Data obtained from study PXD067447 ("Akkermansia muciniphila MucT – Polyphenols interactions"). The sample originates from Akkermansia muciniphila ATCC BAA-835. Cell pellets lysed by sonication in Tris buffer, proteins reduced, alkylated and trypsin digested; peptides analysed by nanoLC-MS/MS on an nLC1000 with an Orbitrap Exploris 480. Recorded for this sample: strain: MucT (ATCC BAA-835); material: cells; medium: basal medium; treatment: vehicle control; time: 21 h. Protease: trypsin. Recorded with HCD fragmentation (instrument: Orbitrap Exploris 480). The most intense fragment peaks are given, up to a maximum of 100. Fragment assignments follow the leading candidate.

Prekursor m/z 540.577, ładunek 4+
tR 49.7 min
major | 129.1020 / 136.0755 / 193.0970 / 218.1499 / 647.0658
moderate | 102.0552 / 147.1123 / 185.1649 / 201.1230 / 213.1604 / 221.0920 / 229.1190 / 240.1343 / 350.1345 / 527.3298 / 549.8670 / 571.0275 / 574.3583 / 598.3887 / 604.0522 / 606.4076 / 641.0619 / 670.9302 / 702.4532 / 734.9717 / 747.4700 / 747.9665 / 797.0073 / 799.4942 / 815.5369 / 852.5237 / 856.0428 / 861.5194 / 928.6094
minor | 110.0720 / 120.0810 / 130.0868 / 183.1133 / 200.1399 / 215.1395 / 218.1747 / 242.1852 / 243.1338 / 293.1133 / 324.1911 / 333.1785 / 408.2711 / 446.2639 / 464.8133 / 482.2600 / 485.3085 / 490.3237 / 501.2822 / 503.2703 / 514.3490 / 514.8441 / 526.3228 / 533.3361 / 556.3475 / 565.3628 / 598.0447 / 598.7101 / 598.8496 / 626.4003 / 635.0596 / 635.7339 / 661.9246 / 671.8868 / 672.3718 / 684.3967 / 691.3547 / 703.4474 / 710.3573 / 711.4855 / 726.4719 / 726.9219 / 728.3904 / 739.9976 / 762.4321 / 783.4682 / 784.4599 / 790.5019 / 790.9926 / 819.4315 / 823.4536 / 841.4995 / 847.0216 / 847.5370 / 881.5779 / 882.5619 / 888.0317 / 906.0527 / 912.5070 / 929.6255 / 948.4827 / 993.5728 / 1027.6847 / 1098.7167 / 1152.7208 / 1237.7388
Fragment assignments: 147.1123 y(1) +K; 218.1499 y(2) +A; 333.1785 y(3) +D; 446.2639 y(4) +I; 574.3583 y(5) +K; 702.4532 y(6) +K; 815.5369 y(7) +L; 408.2711 y(7)++; 928.6094 y(8) +L; 464.8133 y(8)++; 1027.6847 y(9) +V; 514.3490 y(9)++; 1098.7167 y(10) +A; 549.8670 y(10)++; 606.4076 y(11)++ +L; 670.9302 y(12)++ +E; 734.9717 y(13)++ +K; 490.3237 y(13)+++; 799.4942 y(14)++ +E; 533.3361 y(14)+++; 856.0428 y(15)++ +L; 571.0275 y(15)+++; 604.0522 y(16)+++ +V; 647.0658 y(17)+++ +E; 221.0920 b(2) +GY; 350.1345 b(3) +E; 819.4315 b(7); 948.4827 b(8) +E; 129.1020 y(1)-H2O; 130.0868 y(1)-NH3; 200.1399 y(2)-H2O; 201.1230 y(2)-NH3; 556.3475 y(5)-H2O; 661.9246 y(12)-H2O++; 726.4719 y(13)-NH3++; 790.5019 y(14)-H2O++; 790.9926 y(14)-NH3++; 847.0216 y(15)-H2O++; 847.5370 y(15)-NH3++; 784.4599 b(14)-H2O++; 193.0970 a(2); 185.1649 internal VL-CO; 213.1604 internal VL; 215.1395 internal LE-CO; 229.1190 internal EV; 242.1852 internal LK; 243.1338 internal LE; 293.1133 internal YE; 485.3085 internal KKID; 102.0552 E immonium; 136.0755 Y immonium
ID: GYEVLEKELAVLLKKIDAK 0.45 or GYEVLEKELAVLLKKLDAK 0.45